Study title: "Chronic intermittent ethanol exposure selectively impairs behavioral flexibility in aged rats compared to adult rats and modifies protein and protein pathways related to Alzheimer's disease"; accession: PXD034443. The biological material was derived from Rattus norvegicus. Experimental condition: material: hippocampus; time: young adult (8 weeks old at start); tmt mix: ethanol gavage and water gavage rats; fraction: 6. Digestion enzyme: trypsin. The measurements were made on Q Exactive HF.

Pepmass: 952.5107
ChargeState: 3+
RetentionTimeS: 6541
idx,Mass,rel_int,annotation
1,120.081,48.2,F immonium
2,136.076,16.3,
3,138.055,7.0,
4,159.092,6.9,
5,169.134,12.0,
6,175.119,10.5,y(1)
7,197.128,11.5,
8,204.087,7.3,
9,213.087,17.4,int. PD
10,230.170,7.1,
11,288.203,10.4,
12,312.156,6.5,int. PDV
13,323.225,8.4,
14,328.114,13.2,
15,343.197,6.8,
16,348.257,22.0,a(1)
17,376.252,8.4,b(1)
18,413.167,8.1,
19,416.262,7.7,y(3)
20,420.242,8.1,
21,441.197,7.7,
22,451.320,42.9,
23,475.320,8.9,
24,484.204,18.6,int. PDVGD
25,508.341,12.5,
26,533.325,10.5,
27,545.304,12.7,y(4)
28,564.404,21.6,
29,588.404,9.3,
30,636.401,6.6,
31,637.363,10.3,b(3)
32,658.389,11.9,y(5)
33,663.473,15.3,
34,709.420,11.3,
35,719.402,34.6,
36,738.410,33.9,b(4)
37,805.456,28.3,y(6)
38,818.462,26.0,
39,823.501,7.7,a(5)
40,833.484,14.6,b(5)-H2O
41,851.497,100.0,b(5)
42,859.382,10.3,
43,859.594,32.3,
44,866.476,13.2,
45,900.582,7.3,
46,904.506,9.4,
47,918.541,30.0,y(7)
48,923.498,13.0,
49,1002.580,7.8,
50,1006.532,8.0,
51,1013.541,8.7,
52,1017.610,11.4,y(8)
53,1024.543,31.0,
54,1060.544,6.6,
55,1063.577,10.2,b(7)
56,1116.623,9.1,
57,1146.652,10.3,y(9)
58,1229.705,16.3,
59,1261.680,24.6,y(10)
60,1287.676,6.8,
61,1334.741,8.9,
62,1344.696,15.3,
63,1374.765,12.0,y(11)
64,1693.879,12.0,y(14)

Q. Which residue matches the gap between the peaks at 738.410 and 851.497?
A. The two peaks differ by 113.087; this matches leucine or isoleucine (L/I), residue mass 113.084.

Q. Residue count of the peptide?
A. Number of residues: 22.

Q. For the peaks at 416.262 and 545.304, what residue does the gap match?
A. Peak-to-peak difference 129.042; matches glutamate (E), residue mass 129.043.

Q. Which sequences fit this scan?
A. {"(+304.21)-ANFTLPDVGDFLDEVLFIELQR": "99%"}

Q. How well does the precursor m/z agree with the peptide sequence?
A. The m/z should be 952.5099 in theory, so the error is +0.9 ppm.

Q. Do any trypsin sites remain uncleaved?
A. The peptide contains none.

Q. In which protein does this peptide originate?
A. Heterogeneous nuclear ribonucleoprotein U-like 1 (Hnrnpul1, D4A962), residues 565 to 586.

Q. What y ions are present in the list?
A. y1, y3, y4, y5, y6, y7, y8, y9, y10, y11 and y14.